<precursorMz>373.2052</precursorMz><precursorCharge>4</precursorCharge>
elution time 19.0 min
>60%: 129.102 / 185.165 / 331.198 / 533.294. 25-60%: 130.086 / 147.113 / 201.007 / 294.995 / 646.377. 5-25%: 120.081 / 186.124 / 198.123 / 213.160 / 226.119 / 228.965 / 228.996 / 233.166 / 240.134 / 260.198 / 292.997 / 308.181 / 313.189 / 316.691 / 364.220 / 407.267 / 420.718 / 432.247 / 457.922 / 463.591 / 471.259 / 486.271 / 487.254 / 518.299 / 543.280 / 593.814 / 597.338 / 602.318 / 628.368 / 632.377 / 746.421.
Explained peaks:
| m/z | ion |
|---|---|
| 147.113 | y(1) |
| 260.198 | y(2) |
| 407.267 | y(3) |
| 632.377 | y(5) |
| 316.691 | y(5)^2 |
| 746.421 | y(6) |
| 602.318 | y(10)^2 |
| 463.591 | y(12)^3 |
| 487.254 | b(5) |
| 129.102 | y(1)-H2O |
| 130.086 | y(1)-NH3 |
| 518.299 | y(4)-NH3 |
| 308.181 | y(5)-NH3^2 |
| 593.814 | y(10)-NH3^2 |
| 420.718 | b(8)-H2O^2 |
| 486.271 | internal PQFI |
| 120.081 | immonium F |
Proposed sequence: TGKEAEKNPQFIK
Match probability: 99%
Could also be: n/a
PTMs: none
Molecular formula: C66H108N18O21
Error: -1.3 ppm
Explained intensity: 38%
Bond coverage: 8 of 12
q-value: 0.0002
Measured neutral mass: 1488.792 Da
Stretches of unproven order: G2-K3, E4-A5, E6-K7, P9-Q10

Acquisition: Experimental condition: organism: Metallosphaera javensis; material: whole cells; treatment: none (host monoculture). The proteins had been digested by trypsin. Mass spectrometer: Orbitrap Exploris 480. Fragmentation method: HCD.